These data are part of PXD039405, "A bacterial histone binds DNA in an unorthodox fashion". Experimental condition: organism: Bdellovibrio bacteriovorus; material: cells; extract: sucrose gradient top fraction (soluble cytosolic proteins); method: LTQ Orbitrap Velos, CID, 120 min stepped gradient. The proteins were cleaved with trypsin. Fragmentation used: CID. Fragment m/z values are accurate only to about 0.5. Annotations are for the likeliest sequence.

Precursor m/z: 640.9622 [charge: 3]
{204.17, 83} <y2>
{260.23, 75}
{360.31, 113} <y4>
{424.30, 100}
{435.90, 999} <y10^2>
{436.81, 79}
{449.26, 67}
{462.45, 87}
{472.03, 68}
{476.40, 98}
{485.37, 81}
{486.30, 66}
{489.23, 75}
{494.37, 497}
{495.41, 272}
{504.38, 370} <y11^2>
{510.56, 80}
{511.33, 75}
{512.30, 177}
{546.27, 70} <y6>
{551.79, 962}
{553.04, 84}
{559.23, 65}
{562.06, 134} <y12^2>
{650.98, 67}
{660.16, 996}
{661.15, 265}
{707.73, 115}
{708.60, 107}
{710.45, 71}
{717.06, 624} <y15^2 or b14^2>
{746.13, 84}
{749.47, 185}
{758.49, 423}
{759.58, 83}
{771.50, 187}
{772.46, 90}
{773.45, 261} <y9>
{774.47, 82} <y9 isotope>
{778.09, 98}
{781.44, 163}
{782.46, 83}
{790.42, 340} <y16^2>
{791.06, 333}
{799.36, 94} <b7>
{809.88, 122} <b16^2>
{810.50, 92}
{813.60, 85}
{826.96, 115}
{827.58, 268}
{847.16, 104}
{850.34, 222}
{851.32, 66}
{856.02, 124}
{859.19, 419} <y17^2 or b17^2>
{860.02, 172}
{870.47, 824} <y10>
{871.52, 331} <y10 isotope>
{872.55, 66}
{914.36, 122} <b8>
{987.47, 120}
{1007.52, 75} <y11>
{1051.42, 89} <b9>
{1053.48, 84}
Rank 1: GM[Oxidation]HM[Oxidation]NPVDHPLGGGEGVGK, confident, 99%
Modifications: oxidation on M2 and oxidation on M4; Precursor mass error: +1.5 ppm; Matched intensity: 40%; Cleavages seen: 9 of 18; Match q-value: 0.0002; Protein: Large ribosomal subunit protein uL2 (rplB, Q6MJ17); Species: Bdellovibrio bacteriovorus; Precursor neutral mass: 1919.865 Da; Residues the ladder does not order: G1-H3, M4-V7, L11-G13, G14-E15, G18-K19